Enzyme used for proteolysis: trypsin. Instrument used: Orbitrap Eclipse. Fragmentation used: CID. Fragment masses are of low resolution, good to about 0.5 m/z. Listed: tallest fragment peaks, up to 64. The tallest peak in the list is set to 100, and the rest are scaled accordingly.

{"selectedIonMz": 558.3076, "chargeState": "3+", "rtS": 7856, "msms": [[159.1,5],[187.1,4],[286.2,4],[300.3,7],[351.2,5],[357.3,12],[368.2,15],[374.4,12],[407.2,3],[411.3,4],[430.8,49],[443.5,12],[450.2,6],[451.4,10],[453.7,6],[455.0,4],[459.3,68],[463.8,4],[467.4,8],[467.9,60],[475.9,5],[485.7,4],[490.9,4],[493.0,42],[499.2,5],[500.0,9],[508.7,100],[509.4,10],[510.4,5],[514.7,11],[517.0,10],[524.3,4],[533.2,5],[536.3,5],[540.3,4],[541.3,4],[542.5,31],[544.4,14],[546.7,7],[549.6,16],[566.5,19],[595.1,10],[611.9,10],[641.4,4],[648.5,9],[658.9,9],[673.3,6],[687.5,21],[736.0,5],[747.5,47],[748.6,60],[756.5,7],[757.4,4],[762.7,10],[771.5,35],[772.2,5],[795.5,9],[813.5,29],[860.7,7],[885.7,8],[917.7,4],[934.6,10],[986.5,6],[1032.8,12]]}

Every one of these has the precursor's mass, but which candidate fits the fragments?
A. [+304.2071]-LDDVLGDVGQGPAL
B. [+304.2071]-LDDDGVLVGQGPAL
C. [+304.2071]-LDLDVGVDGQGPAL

A - [+304.2071]-LDDVLGDVGQGPAL. Matches among the b and y ions: 13 for A, 8 for B and 9 for C.

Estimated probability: 0.99
What each peak is:
  300.3 y3
  357.3 y4
  542.5 y6
  641.4 y7
  756.5 y8
  813.5 y9
  648.5 b3
  747.5 b4
  374.4 b4++
  860.7 b5
  917.7 b6
  459.3 b6++
  1032.8 b7
  517.0 b7++
  566.5 b8++
  595.1 b9++
  658.9 b10++
  687.5 b11++
  736.0 b12++
  771.5 b13++
  467.4 y5-H2O
  795.5 y9-H2O
  762.7 b13-H2O++
  757.4 y8 isotope